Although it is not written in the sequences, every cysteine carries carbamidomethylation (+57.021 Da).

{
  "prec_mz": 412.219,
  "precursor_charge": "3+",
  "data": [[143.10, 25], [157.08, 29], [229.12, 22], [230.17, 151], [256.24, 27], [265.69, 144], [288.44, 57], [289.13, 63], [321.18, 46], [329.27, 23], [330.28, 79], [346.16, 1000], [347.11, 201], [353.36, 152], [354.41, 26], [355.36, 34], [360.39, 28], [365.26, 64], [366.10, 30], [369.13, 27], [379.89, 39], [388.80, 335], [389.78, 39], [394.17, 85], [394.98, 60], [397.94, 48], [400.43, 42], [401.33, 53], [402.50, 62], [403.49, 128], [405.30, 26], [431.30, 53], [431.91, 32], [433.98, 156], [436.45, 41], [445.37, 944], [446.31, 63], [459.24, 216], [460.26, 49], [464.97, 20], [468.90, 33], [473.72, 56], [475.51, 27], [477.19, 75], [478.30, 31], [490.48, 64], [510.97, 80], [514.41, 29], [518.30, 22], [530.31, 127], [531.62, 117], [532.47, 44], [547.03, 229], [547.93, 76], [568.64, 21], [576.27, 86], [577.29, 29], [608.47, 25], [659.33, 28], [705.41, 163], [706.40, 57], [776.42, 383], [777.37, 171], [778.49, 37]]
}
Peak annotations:
346.16,y3+
445.37,b8++
776.42,b7+
388.80,b7++
459.24,y4+
777.37,b7+ 13C
705.41,b6+
353.36,b6++
230.17,y4++
265.69,y5++
530.31,y5+
576.27,b5+
510.97,y9++
330.28,y6++
477.19,b4+
289.13,y2+
706.40,b6+ 13C
460.26,y4+ 13C
478.30,b4+ 13C
577.29,b5+ 13C
157.08,y1-H2O+
659.33,y6+
Proposed peptide: VDYVVEAIGNR (0.99)
Calculated monoisotopic mass: 1233.6354 Da
Intensity explained: 65%
Bond coverage: 7 of 10
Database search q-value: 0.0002
From protein: Uncharacterized protein (CHLRE_11g477850v5, A0A2K3D8G2)
Protein's organism: Chlamydomonas reinhardtii

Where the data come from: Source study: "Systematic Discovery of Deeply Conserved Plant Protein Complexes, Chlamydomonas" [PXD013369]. The sample was taken from Chlamydomonas reinhardtii. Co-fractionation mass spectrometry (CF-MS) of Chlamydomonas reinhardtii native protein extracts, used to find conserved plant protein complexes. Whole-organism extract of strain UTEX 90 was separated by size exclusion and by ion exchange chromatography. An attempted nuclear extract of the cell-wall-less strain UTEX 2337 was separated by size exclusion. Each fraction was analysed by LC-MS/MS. Recorded for this sample: run type: fraction series; strain: UTEX 2337 (cell wall-less); material: whole cells; extract: nuclear extract (CelLytic PN kit); method: size exclusion fractionation (BioSep-SEC-s4000), Orbitrap Fusion; fraction: 27. Enzymatic digestion was performed using trypsin. Fragments were measured at unit resolution, so match them within 0.5 m/z.